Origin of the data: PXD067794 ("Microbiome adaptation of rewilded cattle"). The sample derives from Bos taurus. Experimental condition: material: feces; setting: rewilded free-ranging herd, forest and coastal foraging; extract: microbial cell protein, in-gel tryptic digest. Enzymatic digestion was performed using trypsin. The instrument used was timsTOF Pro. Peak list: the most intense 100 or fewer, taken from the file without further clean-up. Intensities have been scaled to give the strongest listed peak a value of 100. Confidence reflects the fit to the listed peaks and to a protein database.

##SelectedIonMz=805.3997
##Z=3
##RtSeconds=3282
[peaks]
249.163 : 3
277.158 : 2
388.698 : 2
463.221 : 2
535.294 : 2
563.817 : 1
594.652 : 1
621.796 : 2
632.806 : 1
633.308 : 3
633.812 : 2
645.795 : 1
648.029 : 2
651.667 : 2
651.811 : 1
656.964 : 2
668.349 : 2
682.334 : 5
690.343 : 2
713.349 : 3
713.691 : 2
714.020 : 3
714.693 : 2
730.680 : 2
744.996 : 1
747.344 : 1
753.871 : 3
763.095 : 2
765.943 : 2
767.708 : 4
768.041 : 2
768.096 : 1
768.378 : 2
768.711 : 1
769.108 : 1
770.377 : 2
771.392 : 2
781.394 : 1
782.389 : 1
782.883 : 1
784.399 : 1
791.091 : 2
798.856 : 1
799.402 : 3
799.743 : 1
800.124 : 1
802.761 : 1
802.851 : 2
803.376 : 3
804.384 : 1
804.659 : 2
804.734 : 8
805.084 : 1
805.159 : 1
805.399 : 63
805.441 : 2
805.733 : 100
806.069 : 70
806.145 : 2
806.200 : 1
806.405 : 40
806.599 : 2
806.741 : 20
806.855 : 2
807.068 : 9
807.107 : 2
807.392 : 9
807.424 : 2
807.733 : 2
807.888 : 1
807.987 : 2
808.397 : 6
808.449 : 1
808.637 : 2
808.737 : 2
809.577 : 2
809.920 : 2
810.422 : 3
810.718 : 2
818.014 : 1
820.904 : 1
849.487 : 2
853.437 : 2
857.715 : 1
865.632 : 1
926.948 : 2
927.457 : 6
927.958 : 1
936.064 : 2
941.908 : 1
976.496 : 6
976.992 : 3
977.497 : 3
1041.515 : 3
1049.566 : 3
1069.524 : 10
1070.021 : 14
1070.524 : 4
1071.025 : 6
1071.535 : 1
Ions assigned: 853.437 y14++, 926.948 y15++ +M[Oxidation], 976.496 y16++ +V, 1069.524 y18++ +GE, 713.349 y18+++, 767.708 y19+++ +Y, 277.158 b2+ +LY, 463.221 b4+ +GE, 249.163 a2+, 799.402 precursor-H2O+++, 805.399 precursor+++, 768.041 y19+++ 13C, 768.378 y19+++ 13C2, 768.711 y19+++ 13C3, 799.743 precursor-H2O+++ 13C, 805.733 precursor+++ 13C, 806.069 precursor+++ 13C2, 806.405 precursor+++ 13C3, 976.992 y16++ 13C, 977.497 y16++ 13C2, 1070.021 y18++ 13C, 1070.524 y18++ 13C2, 1071.025 y18++ 13C3
Leading candidate: LYGEVM[Oxidation]SPLFPKPYPNNFER, 0.90
Monoisotopic mass: 2413.1777 Da
Mass error: -0.2 ppm
From protein: Complement C1r subcomponent (C1R, A0A3Q1MGP1)
Measured neutral mass: 2413.177 Da
Order taken from the database: G3-E4, S7-R20